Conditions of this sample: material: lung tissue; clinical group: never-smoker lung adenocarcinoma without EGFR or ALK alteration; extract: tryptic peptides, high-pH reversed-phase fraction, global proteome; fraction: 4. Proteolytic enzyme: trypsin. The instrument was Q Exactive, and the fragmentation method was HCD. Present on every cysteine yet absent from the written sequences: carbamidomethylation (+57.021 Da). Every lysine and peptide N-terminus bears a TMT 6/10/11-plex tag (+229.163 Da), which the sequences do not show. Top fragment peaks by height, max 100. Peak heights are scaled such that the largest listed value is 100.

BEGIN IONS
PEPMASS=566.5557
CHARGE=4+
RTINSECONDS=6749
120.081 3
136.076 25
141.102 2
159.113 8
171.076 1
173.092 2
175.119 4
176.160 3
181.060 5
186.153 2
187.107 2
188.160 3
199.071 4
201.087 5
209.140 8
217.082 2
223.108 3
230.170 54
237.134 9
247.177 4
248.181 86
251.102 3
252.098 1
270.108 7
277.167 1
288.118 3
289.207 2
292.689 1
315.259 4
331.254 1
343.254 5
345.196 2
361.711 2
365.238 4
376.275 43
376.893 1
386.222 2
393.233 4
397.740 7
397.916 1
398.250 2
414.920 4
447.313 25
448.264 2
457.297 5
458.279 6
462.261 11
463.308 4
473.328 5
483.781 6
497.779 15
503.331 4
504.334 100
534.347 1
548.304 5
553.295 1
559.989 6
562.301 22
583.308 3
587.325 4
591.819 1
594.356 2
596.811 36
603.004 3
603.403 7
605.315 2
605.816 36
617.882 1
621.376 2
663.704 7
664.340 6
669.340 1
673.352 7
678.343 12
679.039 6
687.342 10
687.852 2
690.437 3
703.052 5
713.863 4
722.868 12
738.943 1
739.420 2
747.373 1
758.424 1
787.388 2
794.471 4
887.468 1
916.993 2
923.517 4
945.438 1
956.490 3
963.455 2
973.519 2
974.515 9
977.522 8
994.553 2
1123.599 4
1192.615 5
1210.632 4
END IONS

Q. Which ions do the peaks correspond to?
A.
376.275 y1
447.313 y2
504.334 y3
603.403 y4
690.437 y5
277.167 b3^2+
794.471 b5
397.740 b5^2+
923.517 b6
462.261 b6^2+
994.553 b7
497.779 b7^2+
1123.599 b8
562.301 b8^2+
1210.632 b9
605.816 b9^2+
687.342 b10^2+
722.868 b11^2+
787.388 b12^2+
977.522 b7-17
553.295 b8-18^2+
1192.615 b9-18
596.811 b9-18^2+
678.343 b10-18^2+
713.863 b11-18^2+
159.113 int(VS-28)
173.092 int(EA-28)
187.107 int(VS)
199.071 int(ES-18)
201.087 int(EA)
217.082 int(ES)
223.108 int(SY-28)
251.102 int(SY)
270.108 int(AES-18)
288.118 int(AES)
136.076 imm. Y
230.170 tag ion

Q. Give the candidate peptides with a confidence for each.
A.
1. HVSIQEAESYAESVGAK: confident, 99%